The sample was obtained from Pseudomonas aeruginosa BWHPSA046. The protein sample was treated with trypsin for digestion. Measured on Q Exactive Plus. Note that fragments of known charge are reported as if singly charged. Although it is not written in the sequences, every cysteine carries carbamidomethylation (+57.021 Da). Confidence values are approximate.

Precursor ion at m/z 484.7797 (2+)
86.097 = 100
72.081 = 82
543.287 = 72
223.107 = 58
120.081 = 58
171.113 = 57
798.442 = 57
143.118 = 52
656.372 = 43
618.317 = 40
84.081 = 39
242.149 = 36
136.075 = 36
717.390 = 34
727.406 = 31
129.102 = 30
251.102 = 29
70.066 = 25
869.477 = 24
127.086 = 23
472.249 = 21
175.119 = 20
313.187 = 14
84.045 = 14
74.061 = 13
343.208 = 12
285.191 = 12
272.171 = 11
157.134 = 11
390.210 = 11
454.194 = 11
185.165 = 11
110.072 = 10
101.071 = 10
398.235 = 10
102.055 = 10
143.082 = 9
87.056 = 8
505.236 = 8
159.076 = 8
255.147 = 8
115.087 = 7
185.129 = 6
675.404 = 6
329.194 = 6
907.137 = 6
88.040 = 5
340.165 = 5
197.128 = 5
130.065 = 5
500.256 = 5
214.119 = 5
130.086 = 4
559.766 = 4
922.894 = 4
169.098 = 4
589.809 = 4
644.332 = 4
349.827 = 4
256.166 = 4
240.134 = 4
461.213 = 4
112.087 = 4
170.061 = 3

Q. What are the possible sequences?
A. VAAAIAEAPR
Confidence: 0.99

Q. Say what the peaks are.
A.
m/z 175.119: y1
m/z 272.171: y2
m/z 343.208: y3
m/z 472.249: y4
m/z 543.287: y5
m/z 656.372: y6
m/z 727.406: y7
m/z 798.442: y8
m/z 869.477: y9
m/z 171.113: b2
m/z 242.149: b3
m/z 313.187: b4
m/z 255.147: y2-NH3
m/z 143.118: a2
m/z 285.191: a4
m/z 115.087: internal AA-CO
m/z 143.082: internal AA
m/z 157.134: internal AI-CO
m/z 169.098: internal AP
m/z 185.129: internal AI
m/z 214.119: internal AAA
m/z 256.166: internal AAI
m/z 70.066: P immonium
m/z 72.081: V immonium
m/z 84.045: E-H2O immonium
m/z 86.097: L/I immonium
m/z 102.055: E immonium
m/z 112.087: R-NH3 immonium

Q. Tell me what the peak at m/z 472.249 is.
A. m/z: 472.249 | Ion: y4 | Description: the last 4 residues (EAPR), charge 1+

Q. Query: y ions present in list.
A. y1, y2, y3, y4, y5, y6, y7, y8 and y9.